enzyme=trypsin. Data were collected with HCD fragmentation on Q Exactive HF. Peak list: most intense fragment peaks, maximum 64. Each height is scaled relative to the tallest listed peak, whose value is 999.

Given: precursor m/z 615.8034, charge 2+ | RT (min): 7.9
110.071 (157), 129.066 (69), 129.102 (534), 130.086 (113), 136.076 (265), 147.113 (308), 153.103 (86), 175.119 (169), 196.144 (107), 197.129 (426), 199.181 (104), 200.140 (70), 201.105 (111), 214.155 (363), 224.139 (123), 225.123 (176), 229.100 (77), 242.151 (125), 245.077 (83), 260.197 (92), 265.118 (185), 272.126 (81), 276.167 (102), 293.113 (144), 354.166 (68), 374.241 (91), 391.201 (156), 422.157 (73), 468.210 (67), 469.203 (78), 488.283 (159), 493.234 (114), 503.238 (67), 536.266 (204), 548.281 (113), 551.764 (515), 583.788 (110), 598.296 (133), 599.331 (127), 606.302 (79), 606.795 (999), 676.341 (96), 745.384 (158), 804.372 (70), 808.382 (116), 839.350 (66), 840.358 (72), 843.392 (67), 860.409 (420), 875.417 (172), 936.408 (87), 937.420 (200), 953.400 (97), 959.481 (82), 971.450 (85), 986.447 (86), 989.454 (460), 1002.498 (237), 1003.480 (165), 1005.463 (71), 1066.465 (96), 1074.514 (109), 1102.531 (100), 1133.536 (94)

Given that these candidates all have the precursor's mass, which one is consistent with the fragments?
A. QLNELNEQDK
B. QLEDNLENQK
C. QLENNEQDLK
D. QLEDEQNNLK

D

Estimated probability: 0.99
Peak identities: 147.11 -> y1 +K, 260.20 -> y2 +L, 374.24 -> y3 +N, 488.28 -> y4 +N, 745.38 -> y6 +EQ, 860.41 -> y7 +D, 989.45 -> y8 +E, 1102.53 -> y9 +L, 242.15 -> b2 +QL, 129.10 -> y1-H2O, 130.09 -> y1-NH3, 843.39 -> y7-NH3, 971.45 -> y8-H2O, 224.14 -> b2-H2O, 225.12 -> b2-NH3, 354.17 -> b3-NH3, 468.21 -> b4-H2O, 839.35 -> b7-H2O, 953.40 -> b8-H2O, 214.16 -> a2, 606.80 -> precursor-H2O++, 245.08 -> internal-ED